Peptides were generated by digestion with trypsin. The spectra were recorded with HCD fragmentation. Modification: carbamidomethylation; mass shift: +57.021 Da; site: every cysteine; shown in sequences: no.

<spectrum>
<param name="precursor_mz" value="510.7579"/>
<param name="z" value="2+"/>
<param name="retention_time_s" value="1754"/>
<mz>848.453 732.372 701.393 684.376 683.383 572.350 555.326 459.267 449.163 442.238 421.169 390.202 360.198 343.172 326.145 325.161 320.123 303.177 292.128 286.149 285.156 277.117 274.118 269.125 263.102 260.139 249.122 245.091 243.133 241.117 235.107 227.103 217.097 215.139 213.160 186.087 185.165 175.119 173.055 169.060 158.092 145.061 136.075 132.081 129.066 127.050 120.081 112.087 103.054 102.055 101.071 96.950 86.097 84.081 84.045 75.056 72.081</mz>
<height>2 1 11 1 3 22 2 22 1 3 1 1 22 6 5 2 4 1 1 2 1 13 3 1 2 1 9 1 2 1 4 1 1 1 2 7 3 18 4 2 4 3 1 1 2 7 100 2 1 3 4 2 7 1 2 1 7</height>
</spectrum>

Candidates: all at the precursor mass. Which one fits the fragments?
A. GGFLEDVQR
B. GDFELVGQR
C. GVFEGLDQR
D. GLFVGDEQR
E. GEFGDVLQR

(B)
b and y ions matched in the spectrum: 2 for A, 10 for B, 2 for C, 2 for D and 2 for E.

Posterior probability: 0.99
Fragment matches:
V immonium: 72.081
E-H2O immonium: 84.045
L/I immonium: 86.097
Q immonium: 101.071
E immonium: 102.055
R-NH3 immonium: 112.087
F immonium: 120.081
a2: 145.061
y1-NH3: 158.092
b2: 173.055
y1: 175.119
int(LV-CO): 185.165
int(GQ): 186.087
int(LV): 213.160
int(EL-CO): 215.139
int(DF-CO): 235.107
int(EL): 243.133
int(FE-CO): 249.122
int(DF): 263.102
int(FE): 277.117
int(VGQ): 285.156
y2-NH3: 286.149
a3: 292.128
y2: 303.177
b3: 320.123
y3-NH3: 343.172
y3: 360.198
int(FEL): 390.202
a4: 421.169
y4-NH3: 442.238
b4: 449.163
y4: 459.267
y5-NH3: 555.326
y5: 572.350
y6-H2O: 683.383
y6: 701.393
y7: 848.453